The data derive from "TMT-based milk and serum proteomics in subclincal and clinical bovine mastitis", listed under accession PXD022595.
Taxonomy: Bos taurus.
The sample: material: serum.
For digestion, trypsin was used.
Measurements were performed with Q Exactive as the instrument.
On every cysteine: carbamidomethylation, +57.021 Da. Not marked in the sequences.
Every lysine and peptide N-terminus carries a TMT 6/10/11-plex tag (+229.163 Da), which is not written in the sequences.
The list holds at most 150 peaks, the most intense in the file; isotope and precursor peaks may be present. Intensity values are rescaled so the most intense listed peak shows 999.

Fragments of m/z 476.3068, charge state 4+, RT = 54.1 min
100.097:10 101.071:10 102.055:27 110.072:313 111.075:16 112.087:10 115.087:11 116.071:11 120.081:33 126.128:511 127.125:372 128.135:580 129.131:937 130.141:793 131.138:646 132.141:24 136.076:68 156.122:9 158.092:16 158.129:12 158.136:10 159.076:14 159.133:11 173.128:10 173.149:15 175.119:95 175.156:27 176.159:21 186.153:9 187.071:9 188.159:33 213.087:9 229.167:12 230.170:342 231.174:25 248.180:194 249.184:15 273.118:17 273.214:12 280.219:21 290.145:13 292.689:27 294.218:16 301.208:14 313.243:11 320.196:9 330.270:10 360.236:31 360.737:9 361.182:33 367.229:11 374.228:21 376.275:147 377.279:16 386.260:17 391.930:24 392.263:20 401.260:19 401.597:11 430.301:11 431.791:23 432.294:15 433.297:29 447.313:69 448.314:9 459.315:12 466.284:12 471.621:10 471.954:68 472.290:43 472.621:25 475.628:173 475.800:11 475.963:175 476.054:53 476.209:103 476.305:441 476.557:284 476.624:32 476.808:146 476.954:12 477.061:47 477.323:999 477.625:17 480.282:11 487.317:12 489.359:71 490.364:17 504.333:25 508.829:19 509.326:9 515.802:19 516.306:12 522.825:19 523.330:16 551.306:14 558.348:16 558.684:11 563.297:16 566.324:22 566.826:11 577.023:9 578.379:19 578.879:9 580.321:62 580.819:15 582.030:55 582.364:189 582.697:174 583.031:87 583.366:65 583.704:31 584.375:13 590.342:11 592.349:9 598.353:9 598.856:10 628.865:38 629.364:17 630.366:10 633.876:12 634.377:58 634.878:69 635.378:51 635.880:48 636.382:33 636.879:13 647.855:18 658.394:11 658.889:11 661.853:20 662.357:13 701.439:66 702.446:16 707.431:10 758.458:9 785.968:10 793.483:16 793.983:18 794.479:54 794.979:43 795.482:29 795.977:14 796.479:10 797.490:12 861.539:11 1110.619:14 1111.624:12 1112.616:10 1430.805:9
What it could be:
* KCPKPDLK (confidence 0.90)
Monoisotopic mass: 1901.1944 Da; Error: +2.0 ppm; Intensity explained: 55%; Bonds covered: 5 of 7; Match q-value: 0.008; Species: Bos taurus
Peaks accounted for: [(126.13, "tag reporter"), (127.13, "tag reporter"), (128.14, "tag reporter"), (129.13, "tag reporter"), (130.14, "tag reporter"), (131.14, "tag reporter"), (132.14, "tag reporter iso1"), (230.17, "intact tag"), (231.17, "intact tag iso1"), (294.22, "b_1²⁺"), (376.28, "y_1"), (377.28, "y_1 iso1"), (401.26, "b_4³⁺"), (401.60, "b_4³⁺ iso1"), (471.95, "b_6³⁺"), (472.29, "b_6³⁺ iso1"), (472.62, "b_6³⁺ iso2"), (476.31, "parent⁴⁺"), (476.56, "parent⁴⁺ iso1"), (476.81, "parent⁴⁺ iso2"), (477.06, "parent⁴⁺ iso3"), (489.36, "y_2"), (490.36, "y_2 iso1"), (578.38, "y_6²⁺"), (578.88, "y_6²⁺ iso1"), (658.39, "y_7²⁺"), (701.44, "y_4"), (702.45, "y_4 iso1"), (707.43, "b_6²⁺")]